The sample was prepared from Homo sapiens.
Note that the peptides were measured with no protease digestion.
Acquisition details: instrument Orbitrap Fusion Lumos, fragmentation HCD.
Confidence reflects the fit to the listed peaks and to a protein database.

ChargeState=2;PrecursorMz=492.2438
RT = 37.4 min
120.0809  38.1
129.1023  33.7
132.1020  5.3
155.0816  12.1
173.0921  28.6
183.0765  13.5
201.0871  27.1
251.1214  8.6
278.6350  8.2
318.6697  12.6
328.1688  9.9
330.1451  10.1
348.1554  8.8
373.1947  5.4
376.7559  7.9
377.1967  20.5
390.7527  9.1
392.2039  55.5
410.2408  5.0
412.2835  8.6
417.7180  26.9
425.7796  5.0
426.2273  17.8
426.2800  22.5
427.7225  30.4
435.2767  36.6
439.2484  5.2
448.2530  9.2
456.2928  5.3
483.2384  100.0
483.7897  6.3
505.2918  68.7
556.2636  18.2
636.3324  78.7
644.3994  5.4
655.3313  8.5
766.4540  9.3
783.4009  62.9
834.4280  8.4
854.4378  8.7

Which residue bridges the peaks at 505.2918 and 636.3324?
The step is 131.0406; methionine (M) has residue mass 131.0405 and matches it.

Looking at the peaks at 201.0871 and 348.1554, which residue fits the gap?
The gap equals 147.0683 and corresponds to phenylalanine (F), which has a residue mass of 147.0684.

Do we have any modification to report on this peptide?
No reportable modification.

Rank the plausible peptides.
{"EAFMKRAM": "99%"}

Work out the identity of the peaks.
377.1967 [y3] | 505.2918 [y4] | 636.3324 [y5] | 318.6697 [y5++] | 783.4009 [y6] | 392.2039 [y6++] | 854.4378 [y7] | 427.7225 [y7++] | 201.0871 [b2] | 348.1554 [b3] | 834.4280 [b7] | 417.7180 [b7++] | 183.0765 [b2-H2O] | 330.1451 [b3-H2O] | 373.1947 [b6-H2O++] | 173.0921 [a2] | 483.2384 [p-H2O++] | 120.0809 [Imm-F]

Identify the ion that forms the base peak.
Identity of m/z 483.2384: p-H2O++ - the whole peptide after loss of water.

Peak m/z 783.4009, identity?
Ion: y6. m/z: 783.4009. Corresponds to the last 6 residues (FMKRAM), charge 1+.

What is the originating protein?
Fructose-bisphosphate aldolase B (ALDOB, P05062), residues 326 to 333.

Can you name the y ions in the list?
y3, y4, y5, y6 and y7.